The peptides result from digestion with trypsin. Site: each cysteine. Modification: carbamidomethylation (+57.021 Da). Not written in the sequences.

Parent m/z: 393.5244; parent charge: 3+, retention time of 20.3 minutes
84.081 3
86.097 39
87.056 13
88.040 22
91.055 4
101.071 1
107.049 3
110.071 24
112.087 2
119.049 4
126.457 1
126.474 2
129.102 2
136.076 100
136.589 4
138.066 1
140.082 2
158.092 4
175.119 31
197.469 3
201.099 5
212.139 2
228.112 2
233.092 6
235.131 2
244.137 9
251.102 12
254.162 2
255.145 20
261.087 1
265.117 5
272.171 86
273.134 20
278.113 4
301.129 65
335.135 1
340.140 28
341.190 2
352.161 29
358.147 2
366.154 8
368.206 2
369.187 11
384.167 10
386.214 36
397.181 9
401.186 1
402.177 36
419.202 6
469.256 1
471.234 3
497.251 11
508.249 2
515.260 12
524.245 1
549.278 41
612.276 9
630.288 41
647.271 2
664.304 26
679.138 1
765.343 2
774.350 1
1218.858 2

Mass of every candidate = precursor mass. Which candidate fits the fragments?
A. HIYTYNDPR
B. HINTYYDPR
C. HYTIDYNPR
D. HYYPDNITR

Chosen: C (HYTIDYNPR). The b and y ion matches total 6 for A, 3 for B, 11 for C and 2 for D.

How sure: almost certain, 99%
Assignments: y1 at 175.119 | y2 at 272.171 | y2^2 at 136.589 | y3 at 386.214 | y4 at 549.278 | y5 at 664.304 | b2 at 301.129 | b3 at 402.177 | b4 at 515.260 | b5 at 630.288 | b6^2 at 397.181 | y1-17 at 158.092 | y2-18 at 254.162 | y2-17 at 255.145 | y3-18 at 368.206 | y3-17 at 369.187 | b3-18 at 384.167 | b4-18 at 497.251 | b5-18 at 612.276 | a2 at 273.134 | int YT at 265.117 | int YN at 278.113 | Imm-L/I at 86.097 | Imm-N at 87.056 | Imm-D at 88.040 | Imm-H at 110.071 | Imm-R-17 at 112.087 | Imm-Y at 136.076